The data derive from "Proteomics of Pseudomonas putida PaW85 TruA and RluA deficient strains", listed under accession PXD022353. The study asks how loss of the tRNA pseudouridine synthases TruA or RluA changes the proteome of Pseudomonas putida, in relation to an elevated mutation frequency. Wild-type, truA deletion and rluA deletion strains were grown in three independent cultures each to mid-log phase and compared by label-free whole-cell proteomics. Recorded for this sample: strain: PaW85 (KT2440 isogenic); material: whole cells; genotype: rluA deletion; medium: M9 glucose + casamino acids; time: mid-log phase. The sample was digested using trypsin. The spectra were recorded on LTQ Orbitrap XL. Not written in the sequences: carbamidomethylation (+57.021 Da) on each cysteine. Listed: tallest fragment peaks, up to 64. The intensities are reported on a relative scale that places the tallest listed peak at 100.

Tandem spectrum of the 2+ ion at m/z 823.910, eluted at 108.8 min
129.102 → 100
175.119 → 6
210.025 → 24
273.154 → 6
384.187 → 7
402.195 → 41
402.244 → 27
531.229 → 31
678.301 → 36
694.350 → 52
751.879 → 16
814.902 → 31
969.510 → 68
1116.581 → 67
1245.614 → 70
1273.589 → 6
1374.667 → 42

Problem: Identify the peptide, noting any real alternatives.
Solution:
* SGKEEFFKYEGGLR | 99%

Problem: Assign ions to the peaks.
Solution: 1245.614 -> y(10), 969.510 -> y(8), 1116.581 -> y(9), 694.350 -> y(6), 1374.667 -> y(11), 402.195 -> b(4), 678.301 -> b(6), 814.902 -> prec-H2O 2+, 531.229 -> b(5), 402.244 -> y(4), 751.879 -> y(12) 2+, 384.187 -> b(4)-H2O, 273.154 -> b(3), 175.119 -> y(1)